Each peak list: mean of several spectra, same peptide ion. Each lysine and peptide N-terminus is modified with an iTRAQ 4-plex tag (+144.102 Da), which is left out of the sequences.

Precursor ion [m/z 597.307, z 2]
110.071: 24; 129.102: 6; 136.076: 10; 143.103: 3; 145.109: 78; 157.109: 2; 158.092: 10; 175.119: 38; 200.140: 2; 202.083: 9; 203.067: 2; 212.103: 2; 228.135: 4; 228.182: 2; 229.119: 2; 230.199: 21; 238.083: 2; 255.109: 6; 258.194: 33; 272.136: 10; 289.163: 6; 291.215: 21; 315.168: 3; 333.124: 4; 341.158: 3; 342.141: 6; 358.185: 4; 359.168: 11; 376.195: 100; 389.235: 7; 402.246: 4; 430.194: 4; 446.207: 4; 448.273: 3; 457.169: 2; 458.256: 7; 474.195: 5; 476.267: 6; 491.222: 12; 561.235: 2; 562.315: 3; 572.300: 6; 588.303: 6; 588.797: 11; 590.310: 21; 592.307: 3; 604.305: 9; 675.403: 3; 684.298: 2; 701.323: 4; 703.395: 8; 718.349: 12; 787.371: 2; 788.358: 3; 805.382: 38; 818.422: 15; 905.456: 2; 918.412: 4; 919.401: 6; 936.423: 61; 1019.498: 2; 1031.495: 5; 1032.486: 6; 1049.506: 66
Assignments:
mz,ion
175.119,y1
289.163,y2
376.195,y3
491.222,y4
604.305,y5
718.349,y6
805.382,y7
936.423,y8
258.194,b1
389.235,b2
476.267,b3
590.310,b4
703.395,b5
818.422,b6
905.456,b7
1019.498,b8
157.109,y1-H2O
158.092,y1-NH3
272.136,y2-NH3
358.185,y3-H2O
359.168,y3-NH3
474.195,y4-NH3
701.323,y6-NH3
787.371,y7-H2O
788.358,y7-NH3
918.412,y8-H2O
919.401,y8-NH3
458.256,b3-H2O
572.300,b4-H2O
230.199,a1
448.273,a3
562.315,a4
675.403,a5
588.303,p-H2O++
588.797,p-NH3++
200.140,internal-NL-CO
202.083,internal-SN
203.067,internal-DS
228.135,internal-NL
229.119,internal-LD
315.168,internal-SNL
333.124,internal-MSN
430.194,internal-SNLD
446.207,internal-MSNL
145.109,cleaved tag
Candidate sequences:
#1 LMSNLDSNR [firm]
Molecular formula: C45[13C]3H84N15[15N]O17S
Calculated monoisotopic mass: 1192.5992 Da
Backbone bonds with an ion: 8 of 8

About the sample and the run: Sample from Plasmodium falciparum. Fragmentation method: HCD.